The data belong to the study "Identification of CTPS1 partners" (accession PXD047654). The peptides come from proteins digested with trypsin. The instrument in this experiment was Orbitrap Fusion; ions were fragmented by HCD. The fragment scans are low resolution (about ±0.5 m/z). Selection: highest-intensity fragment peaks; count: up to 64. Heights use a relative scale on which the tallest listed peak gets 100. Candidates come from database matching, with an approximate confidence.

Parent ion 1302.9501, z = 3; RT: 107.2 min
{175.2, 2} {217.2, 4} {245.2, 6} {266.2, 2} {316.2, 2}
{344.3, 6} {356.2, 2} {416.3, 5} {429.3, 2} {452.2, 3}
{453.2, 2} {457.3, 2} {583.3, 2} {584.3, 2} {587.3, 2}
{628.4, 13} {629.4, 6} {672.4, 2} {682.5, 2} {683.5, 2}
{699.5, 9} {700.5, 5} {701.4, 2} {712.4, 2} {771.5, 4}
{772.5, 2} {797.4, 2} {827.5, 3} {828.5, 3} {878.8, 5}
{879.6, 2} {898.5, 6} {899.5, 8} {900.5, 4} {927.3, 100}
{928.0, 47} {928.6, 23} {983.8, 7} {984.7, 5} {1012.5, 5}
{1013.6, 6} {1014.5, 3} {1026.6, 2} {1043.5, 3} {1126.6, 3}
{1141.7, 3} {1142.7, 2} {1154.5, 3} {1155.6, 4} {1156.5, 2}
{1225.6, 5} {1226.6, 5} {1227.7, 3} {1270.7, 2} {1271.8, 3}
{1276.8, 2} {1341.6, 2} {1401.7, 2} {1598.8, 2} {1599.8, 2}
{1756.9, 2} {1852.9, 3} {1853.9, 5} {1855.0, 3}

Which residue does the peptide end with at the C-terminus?
R, arginine.

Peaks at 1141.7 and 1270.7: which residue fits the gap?
A difference of 129.0 is observed; it matches glutamate (E), residue mass 129.0.

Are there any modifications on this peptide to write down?
Modifications to report: none.

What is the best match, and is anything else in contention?
1) VEEADGGLQINVDEEPFVLPPAGEMEQDAQAPDLQR [near certain, 99%]

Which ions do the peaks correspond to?
* 175.2 = y1
* 416.3 = y3
* 628.4 = y5
* 699.5 = y6
* 827.5 = y7
* 898.5 = y8
* 1013.6 = y9
* 1141.7 = y10
* 1270.7 = y11
* 1401.7 = y12
* 1852.9 = y17
* 927.3 = y17²⁺
* 983.8 = y18²⁺
* 429.3 = b4
* 771.5 = b8
* 899.5 = b9
* 1012.5 = b10
* 1126.6 = b11
* 1225.6 = b12
* 1598.8 = b15
* 682.5 = y6-NH3
* 583.3 = b6-H2O
* 629.4 = y5 iso1
* 700.5 = y6 iso1
* 772.5 = b8 iso1
* 900.5 = b9 iso1
* 1014.5 = y9 iso1
* 1599.8 = b15 iso1

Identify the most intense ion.
Assignment for m/z 927.3: y17²⁺, i.e. the last 17 residues (PPAGEMEQDAQAPDLQR), charge 2+.

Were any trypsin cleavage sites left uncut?
No site was missed.

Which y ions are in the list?
y1, y3, y5, y6, y7, y8, y9, y10, y11, y12, y17 and y18.

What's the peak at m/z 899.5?
m/z 899.5, ion b9, the first 9 residues (VEEADGGLQ), charge 1+.